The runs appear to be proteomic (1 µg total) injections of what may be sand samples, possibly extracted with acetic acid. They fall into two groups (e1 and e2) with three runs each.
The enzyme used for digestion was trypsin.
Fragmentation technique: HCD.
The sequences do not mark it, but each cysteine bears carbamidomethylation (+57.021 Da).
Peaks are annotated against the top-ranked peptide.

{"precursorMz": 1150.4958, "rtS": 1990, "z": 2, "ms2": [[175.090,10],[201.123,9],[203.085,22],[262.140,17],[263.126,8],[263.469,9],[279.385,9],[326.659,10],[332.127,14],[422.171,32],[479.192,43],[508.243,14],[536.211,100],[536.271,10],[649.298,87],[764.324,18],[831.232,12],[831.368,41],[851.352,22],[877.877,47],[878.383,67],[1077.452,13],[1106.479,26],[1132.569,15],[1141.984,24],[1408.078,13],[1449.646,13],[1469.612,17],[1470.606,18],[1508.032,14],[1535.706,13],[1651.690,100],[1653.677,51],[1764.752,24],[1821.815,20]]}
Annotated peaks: 175.090 is a2 | 203.085 is b2 | 262.140 is y2 | 332.127 is b3 | 422.171 is y3 | 479.192 is y4 | 536.211 is y5 | 649.298 is y6 | 764.324 is y7 | 831.368 is b7 | 851.352 is y8 | 877.877 is y15++ | 878.383 is y15++ 13C | 1077.452 is b19++ | 1141.984 is parent-NH3++ | 1449.646 is b12 | 1469.612 is y13 | 1470.606 is y13 13C | 1651.690 is b14 | 1764.752 is b15 | 1821.815 is b16
Rank 1: AMEVDERPTEQYSDIGGCDK
Probability correct: 99%
Alternative assignments: none
PTMs: only the fixed ones
Molecular formula: C93H146N26O38S2
Theoretical neutral mass: 2298.9733 Da
Share of listed intensity explained: 78%
Measured neutral mass: 2298.977 Da
Stretches of unproven order: A1-M2, V4-D5, E6-R7, P8-Y12